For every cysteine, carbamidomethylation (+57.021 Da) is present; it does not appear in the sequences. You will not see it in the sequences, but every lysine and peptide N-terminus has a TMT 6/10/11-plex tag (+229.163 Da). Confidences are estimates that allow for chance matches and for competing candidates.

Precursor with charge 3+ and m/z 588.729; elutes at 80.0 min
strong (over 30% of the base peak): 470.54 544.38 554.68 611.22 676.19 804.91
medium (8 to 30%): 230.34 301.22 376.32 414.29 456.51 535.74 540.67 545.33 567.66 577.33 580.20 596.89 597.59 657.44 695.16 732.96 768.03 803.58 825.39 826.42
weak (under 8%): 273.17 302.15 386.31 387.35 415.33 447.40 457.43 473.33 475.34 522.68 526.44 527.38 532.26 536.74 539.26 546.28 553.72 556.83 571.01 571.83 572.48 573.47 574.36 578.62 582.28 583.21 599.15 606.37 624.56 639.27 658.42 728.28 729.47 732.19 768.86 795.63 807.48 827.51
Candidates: {"ALPAKPALPAK": "firm, 99%"}
PTMs: only the fixed ones; Elemental formula: C75[13C]12H149N16[15N]3O18; Theoretical neutral mass: 1763.1642 Da; Matched intensity: 54%; Backbone bonds with an ion: 7 of 10; Protein match: 182 kDa tankyrase-1-binding protein (TNKS1BP1, Q9C0C2); Residues: 46-56; Precursor neutral mass: 1763.165 Da; Stretches of unproven order: P3-K5, P6-A7
Interpreted peaks: b8^2 at 611.22 | b5^2 at 470.54 | y9^2 at 676.19 | y3 at 544.38 | b7^2 at 554.68 | b2 at 414.29 | y3 iso1 at 545.33 | y10^2 at 732.96 | y1 at 376.32 | b1 at 301.22 | b10^2 at 695.16 | y4 at 657.44 | b2 iso1 at 415.33 | a2 at 386.31 | y2 at 447.40 | y4 iso1 at 658.42

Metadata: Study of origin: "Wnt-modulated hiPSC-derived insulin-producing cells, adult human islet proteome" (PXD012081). Sample species: Homo sapiens. Experimental condition: run type: fraction series; material: hiPSC-derived pancreatic endocrine cells and adult pancreatic islets (mixed in TMT pool); extract: basic pH reversed-phase peptide fraction. The protease here was trypsin. Fragment spectra were generated by CID and measured on Orbitrap Fusion. Low-resolution MS/MS; allow 0.5 m/z on fragment masses.